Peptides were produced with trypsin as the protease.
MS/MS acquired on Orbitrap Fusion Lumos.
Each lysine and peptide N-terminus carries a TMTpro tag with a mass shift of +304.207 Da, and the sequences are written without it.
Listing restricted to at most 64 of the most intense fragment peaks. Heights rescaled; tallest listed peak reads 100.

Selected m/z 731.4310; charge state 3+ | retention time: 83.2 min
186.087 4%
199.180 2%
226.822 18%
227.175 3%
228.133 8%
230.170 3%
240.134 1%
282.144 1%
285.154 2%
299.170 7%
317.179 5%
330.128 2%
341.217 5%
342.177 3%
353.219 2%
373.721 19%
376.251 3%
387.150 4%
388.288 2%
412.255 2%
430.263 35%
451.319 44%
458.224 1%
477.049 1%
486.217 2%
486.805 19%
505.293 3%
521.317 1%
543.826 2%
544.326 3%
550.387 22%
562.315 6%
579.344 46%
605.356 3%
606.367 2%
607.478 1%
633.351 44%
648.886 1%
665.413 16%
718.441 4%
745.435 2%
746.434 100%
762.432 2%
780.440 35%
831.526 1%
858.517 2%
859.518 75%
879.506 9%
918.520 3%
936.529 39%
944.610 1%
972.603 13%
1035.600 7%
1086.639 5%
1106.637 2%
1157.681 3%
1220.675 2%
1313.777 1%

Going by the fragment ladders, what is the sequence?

Converting the precursor at m/z 731.4310 (3+) to neutral mass gives 2191.271 Da.

y ladder, starting at 19.018 for water plus a proton, read from the C-terminus:
y1 451.319: +432.301 = K(+304.21)
y2 550.387: +99.068 = V
y3 665.413: +115.026 = D
y4 780.440: +115.027 = D
y5 879.506: +99.066 = V
y6 936.529: +57.023 = G
y7 1035.600: +99.071 = V
y8 1106.637: +71.037 = A
y9 1220.675: +114.038 = N
From the end of the y ladder to the whole peptide (MH+): 971.60 = an unresolved gap

b ladder, read from the N-terminal end, beginning with a proton (1.007):
b1 376.251: +375.244 = A with the terminal +304.21
b2 505.293: +129.042 = E
b3 562.315: +57.022 = G
b4 633.351: +71.036 = A
b5 746.434: +113.083 = L/I
b6 859.518: +113.084 = L/I
b7 972.603: +113.085 = L/I
b8 1086.639: +114.036 = N
b9 1157.681: +71.042 = A
b? 1313.777: +156.096 = a gap, perhaps R, or G + V

Peptide match AEGALLINAVGVDDVK; calc. mass 2191.271 Da. The mass differences alone cannot distinguish L from I.

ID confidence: near certain
Ion assignments: 186.087 internal NA, 199.180 internal LL-CO, 227.175 internal LL, 228.133 internal IN, 285.154 internal NAV, 299.170 internal INA, 330.128 internal VDD, 341.217 internal LIN, 342.177 internal NAVG, 376.251 b1, 387.150 internal GVDD, 412.255 internal LINA, 451.319 y1, 505.293 b2, 544.326 y13^3, 550.387 y2, 562.315 b3, 605.356 a4, 633.351 b4, 665.413 y3, 718.441 a5, 746.434 b5, 762.432 y4-H2O, 780.440 y4, 831.526 a6, 859.518 b6, 879.506 y5, 918.520 y6-H2O, 936.529 y6, 944.610 a7, 972.603 b7, 1035.600 y7, 1086.639 b8, 1106.637 y8, 1157.681 b9, 1220.675 y9, 1313.777 b11